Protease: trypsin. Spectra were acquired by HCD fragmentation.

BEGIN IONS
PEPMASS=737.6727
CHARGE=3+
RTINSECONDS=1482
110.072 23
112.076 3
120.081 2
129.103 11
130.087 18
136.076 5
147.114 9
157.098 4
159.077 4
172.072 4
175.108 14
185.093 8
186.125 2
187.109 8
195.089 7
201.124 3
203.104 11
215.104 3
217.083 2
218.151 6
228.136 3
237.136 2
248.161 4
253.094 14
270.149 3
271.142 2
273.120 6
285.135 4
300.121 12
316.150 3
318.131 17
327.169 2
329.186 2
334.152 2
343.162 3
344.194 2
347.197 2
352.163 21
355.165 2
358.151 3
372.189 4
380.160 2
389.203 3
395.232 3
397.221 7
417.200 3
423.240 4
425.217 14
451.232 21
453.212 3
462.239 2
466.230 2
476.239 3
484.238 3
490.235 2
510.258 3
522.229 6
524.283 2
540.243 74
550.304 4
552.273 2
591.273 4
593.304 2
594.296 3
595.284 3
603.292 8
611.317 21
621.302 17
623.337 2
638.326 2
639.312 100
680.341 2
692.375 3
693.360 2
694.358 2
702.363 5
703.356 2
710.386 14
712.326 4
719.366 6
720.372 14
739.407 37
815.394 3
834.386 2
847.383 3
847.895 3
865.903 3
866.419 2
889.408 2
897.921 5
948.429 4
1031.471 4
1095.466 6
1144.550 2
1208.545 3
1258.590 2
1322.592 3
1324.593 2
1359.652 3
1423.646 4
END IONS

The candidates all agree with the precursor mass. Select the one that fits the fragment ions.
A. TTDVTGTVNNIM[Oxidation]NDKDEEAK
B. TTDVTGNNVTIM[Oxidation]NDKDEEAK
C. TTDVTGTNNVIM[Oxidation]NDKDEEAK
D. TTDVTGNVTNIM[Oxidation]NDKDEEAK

Choose D, TTDVTGNVTNIM[Oxidation]NDKDEEAK. b and y ions that find a matching peak: 16 for A, 15 for B, 15 for C and 18 for D.

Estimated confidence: high
Peak identities: 129.103 y1-H2O; 130.087 y1-NH3; 147.114 y1; 175.108 a2; 185.093 b2-H2O; 201.124 y2-NH3; 203.104 b2; 218.151 y2; 271.142 int. GNV; 273.120 int. TGN; 300.121 b3-H2O; 316.150 int. TDV; 318.131 b3; 329.186 y3-H2O; 347.197 y3; 372.189 int. VTGN; 389.203 a4; 417.200 b4; 476.239 y4; 591.273 y5; 712.326 y12²⁺; 719.366 y6; 815.394 y15-CH4SO²⁺; 834.386 y7; 847.383 y15²⁺; 889.408 y16-NH3²⁺; 897.921 y16²⁺; 948.429 y8; 1031.471 y9-CH4SO; 1095.466 y9; 1144.550 y10-CH4SO; 1208.545 y10; 1258.590 y11-CH4SO; 1322.592 y11; 1359.652 b13-H2O; 1423.646 y12